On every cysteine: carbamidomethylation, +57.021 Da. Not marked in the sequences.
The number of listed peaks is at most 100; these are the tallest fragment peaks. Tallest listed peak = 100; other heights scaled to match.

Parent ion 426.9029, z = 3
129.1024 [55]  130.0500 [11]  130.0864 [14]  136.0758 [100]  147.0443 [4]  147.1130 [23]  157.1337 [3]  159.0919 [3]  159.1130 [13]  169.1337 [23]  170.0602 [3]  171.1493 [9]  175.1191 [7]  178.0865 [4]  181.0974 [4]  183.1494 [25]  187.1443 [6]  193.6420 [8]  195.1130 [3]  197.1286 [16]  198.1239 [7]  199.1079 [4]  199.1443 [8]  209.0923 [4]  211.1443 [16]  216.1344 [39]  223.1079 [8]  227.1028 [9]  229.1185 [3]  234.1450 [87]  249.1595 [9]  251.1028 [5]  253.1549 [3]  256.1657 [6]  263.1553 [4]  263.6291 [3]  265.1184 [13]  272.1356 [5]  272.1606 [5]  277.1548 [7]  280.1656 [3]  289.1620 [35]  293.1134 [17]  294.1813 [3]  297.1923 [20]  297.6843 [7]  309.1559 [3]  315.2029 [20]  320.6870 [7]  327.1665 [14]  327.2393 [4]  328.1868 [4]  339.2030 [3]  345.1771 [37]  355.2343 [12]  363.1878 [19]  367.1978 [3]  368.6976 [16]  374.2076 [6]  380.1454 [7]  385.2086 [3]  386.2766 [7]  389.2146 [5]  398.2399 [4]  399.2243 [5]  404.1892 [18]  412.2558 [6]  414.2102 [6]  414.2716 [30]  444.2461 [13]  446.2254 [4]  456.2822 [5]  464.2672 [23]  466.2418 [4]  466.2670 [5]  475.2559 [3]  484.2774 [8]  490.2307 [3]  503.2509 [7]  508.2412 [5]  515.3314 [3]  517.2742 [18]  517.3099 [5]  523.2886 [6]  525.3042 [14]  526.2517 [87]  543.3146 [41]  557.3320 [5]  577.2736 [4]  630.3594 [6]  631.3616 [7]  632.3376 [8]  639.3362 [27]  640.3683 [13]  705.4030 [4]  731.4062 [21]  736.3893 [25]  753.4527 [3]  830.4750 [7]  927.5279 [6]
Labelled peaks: Imm-Y 136.0758, y_2 234.1450, y_4 526.2517, y_1-H2O 129.1024, b_5 543.3146, b_2 216.1344, y_3-H2O 345.1771, b_4 414.2716, y_5 639.3362, internal-PL-CO 183.1494, y_6 736.3893, y_1 147.1130, b_3-H2O 297.1923, b_3 315.2029, y_3 363.1878, internal-YE 293.1134, y_6++ 368.6976, internal-PL 211.1443, b_5-H2O 525.3042, y_1-NH3 130.0864, internal-YE-CO 265.1184, b_6 640.3683, internal-EP 227.1028, internal-VV-CO 171.1493, internal-LY-CO 249.1595, internal-VV 199.1443, b_6++ 320.6870, internal-EPLY 503.2509, b_2-H2O 198.1239, internal-LY 277.1548, a_4 386.2766, internal-YES 380.1454, internal-PLY 374.2076, b_5++ 272.1606, internal-KVVE 456.2822, y_4-H2O 508.2412, internal-KVV 327.2393, b_2-NH3 199.1079, internal-VVE 328.1868, b_5-H2O++ 263.1553, internal-EP-H2O 209.0923, y_4++ 263.6291, internal-VE 229.1185, b_7 753.4527
Best candidate: SKVVEPLYESK
Probability: 99%
Molecular formula: C58H95N13O19 | Theoretical neutral mass: 1277.6867 Da | Error: +0.1 ppm | Intensity explained: 67% | Backbone bonds with an ion: 9 of 10 | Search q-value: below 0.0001 | Stretches of unproven order: S1-K2
Probable co-eluting peptide: SKETVTLIDNR [z=3] - y_1 175.1191, y_2 289.1620, y_3 404.1892, b_4 446.2254, y_4 517.2742, y_5 630.3594, y_6 731.4062, y_7 830.4750

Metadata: The study covers Sulfurospirillum multivorans and Sulfurospirillum cavolei NBRC 109482. The sample: material: cells; extract: crude extract, short SDS gel cleanup. The proteins had been digested by trypsin. Instrument used: Orbitrap Fusion. Fragmentation used: HCD.